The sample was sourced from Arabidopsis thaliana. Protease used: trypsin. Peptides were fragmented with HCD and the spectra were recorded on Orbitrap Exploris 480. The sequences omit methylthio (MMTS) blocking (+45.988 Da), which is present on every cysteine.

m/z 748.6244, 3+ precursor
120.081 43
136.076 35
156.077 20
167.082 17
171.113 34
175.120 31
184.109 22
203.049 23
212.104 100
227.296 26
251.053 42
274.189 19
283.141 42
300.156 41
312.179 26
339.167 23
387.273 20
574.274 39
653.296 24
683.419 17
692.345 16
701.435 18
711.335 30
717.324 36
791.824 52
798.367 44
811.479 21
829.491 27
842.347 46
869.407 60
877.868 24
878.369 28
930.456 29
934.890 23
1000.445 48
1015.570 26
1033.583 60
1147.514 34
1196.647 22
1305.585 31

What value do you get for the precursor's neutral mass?
A neutral mass of 2242.851 Da follows from (m/z − 1.00728) × 3.

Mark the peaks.
156.077	y1 +H
312.179	y2 +R
574.274	y4 +FD
711.335	y5 +H
798.367	y6 +S
869.407	y7 +A
1000.445	y8 +M
1147.514	y9 +F
1305.585	y11 +GT
653.296	y11++
717.324	y13++ +GA
791.824	y14++ +C
842.347	y15++ +T
877.868	y16++ +A
934.890	y17++ +N
251.053	a2
184.109	internal-PN-CO
212.104	internal-PN
283.141	internal-PNA
120.081	Imm-F
878.369	y16++ iso1

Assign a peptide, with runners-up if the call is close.
* ECPNATCGAGTFMASHFDRH, almost certain

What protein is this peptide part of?
Ubiquitin-ribosomal protein eS31y fusion protein (RPS27AB, P59232), residues 120 to 139; it is shared, with other genes numbering 1.